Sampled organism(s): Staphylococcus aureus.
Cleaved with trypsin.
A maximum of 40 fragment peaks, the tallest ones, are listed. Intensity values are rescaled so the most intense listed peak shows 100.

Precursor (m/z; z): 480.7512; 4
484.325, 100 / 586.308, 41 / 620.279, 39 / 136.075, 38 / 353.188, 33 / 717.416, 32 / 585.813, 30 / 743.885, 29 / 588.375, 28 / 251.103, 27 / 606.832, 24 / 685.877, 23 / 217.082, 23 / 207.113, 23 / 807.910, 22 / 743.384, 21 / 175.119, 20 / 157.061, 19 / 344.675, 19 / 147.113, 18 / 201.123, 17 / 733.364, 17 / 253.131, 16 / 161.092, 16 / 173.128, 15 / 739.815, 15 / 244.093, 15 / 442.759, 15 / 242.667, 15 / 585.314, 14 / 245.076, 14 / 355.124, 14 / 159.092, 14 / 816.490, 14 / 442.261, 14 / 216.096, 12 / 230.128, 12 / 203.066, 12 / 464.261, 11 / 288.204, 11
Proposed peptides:
  DYRQGLQDQVEALKEK	strong, 90%
Molecular formula: C82H134N24O29
Calculated mass: 1918.9749 Da
Matched intensity: 30%
Backbone bonds with an ion: 6 of 15
Organism: Staphylococcus aureus
Neutral mass: 1918.976 Da
Peak labels:
  620.279 b5
  136.075 imm(Y)
  717.416 y6
  585.813 y10-NH3^2+
  588.375 y5
  251.103 a2
  147.113 y1
  733.364 b6
  585.314 y10-H2O^2+
  816.490 y7
  464.261 y8-NH3^2+